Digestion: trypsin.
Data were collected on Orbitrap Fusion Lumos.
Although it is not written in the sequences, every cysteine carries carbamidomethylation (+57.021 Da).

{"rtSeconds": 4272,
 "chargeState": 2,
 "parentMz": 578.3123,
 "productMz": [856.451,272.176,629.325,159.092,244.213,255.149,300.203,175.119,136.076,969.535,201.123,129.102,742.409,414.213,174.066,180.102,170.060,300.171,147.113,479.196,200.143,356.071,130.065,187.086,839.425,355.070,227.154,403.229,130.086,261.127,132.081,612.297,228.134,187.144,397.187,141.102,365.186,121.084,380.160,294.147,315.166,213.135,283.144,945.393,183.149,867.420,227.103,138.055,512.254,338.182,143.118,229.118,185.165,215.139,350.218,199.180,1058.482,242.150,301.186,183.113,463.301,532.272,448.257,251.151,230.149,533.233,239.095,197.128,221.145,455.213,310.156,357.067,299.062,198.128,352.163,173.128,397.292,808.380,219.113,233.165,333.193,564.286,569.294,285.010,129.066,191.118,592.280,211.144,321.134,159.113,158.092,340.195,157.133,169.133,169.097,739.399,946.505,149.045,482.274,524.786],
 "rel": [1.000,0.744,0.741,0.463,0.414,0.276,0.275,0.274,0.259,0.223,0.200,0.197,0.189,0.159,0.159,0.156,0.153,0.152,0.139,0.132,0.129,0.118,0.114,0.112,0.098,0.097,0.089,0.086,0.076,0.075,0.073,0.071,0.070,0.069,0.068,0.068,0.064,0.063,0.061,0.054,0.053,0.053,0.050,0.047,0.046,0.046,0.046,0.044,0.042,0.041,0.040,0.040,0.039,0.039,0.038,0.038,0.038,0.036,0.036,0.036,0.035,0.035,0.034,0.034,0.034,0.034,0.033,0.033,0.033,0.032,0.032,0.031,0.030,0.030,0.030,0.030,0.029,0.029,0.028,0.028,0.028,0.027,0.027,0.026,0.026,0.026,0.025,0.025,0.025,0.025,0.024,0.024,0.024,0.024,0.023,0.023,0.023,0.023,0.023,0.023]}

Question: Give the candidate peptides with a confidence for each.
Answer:
1) WINLPELDR (confidence 99%)

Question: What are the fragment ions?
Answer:
158.09	y1-NH3
159.09	immonium W
175.12	y1
183.15	LP-CO internal
201.12	LD-CO internal
211.14	LP internal
227.10	PE internal
228.13	IN internal
229.12	LD internal
272.18	a2
300.17	b2
315.17	y5 2+
397.19	b3-NH3
403.23	y3
414.21	b3
455.21	PELD internal
532.27	y4
612.30	y5-NH3
629.33	y5
742.41	y6
839.43	y7-NH3
856.45	y7
969.54	y8

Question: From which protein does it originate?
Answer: WD domain containing protein (EHI_001960, C4M5L0), residues 707 to 715.